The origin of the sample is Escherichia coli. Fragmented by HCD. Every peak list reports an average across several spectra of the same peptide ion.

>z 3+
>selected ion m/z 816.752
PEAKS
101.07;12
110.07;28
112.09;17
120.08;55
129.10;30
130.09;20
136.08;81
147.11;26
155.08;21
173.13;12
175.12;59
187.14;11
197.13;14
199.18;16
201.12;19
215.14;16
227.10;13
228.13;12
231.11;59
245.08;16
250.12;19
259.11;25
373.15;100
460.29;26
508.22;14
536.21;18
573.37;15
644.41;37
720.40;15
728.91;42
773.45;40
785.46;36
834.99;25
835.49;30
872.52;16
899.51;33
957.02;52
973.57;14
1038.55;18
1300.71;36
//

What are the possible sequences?
Q(pyro)FNYDEVIRPETTVEALATLR
Estimated confidence: 0.99
Other candidates: n/a

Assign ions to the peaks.
- y1, 175.12
- y4, 460.29
- y5, 573.37
- y6, 644.41
- y7, 773.45
- y8, 872.52
- y9, 973.57
- y12, 1300.71
- y13^2, 728.91
- y14^2, 785.46
- y15^2, 834.99
- y16^2, 899.51
- y17^2, 957.02
- y18^2, 1038.55
- b2, 259.11
- b3, 373.15
- b4, 536.21
- y13-NH3^2, 720.40
- a2, 231.11
- a4, 508.22
- internal TV-CO, 173.13
- internal TL-CO, 187.14
- internal TL-H2O, 197.13
- internal TV, 201.12
- internal TL, 215.14
- internal PE, 227.10
- internal DE, 245.08
- imm(R-NH3), 112.09
- imm(F), 120.08
- imm(Y), 136.08
- y15^2+i, 835.49

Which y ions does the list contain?
y1, y4, y5, y6, y7, y8, y9, y12, y13, y14, y15, y16, y17 and y18.

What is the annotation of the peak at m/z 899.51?
The m/z 899.51 peak is y16^2, meaning the last 16 residues (EVIRPETTVEALATLR), charge 2+.

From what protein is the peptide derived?
3-ketoacyl-CoA thiolase FadA (fadA, P21151), residues 203 to 223.